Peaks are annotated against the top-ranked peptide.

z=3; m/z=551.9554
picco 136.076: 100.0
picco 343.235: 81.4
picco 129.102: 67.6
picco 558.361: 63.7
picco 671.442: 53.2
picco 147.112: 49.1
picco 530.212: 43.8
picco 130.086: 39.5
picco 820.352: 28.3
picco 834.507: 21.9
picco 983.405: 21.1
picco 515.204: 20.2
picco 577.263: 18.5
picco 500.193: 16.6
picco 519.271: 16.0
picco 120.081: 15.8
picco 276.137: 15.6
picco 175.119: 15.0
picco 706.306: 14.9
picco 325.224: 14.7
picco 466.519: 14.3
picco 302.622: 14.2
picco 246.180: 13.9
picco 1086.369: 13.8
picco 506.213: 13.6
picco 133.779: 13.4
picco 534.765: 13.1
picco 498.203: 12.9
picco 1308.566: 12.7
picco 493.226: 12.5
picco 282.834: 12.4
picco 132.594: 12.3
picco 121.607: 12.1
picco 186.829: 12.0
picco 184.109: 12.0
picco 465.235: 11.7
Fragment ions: y1 at 147.112; y2 at 246.180; y3 at 343.235; y5 at 558.361; y6 at 671.442; y7 at 834.507; b2 at 276.137; b5 at 577.263; b6 at 706.306; b7 at 820.352; b8 at 983.405; y1-H2O at 129.102; y1-NH3 at 130.086; y3-H2O at 325.224; immonium Y at 136.076
Best match: M[+15.9949]KETAENYLSKPVK - 99%
PTMs: oxidation on M1
Calculated monoisotopic mass: 1652.8444 Da
Intensity explained: 65%
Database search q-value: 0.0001
Order not shown by the fragments: M1-K2, E3-A5, S10-K11

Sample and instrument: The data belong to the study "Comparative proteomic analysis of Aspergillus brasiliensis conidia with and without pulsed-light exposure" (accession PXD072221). The sample under study is from Aspergillus brasiliensis CBS 101740. The protease here was trypsin. Instrument of acquisition: Q Exactive HF.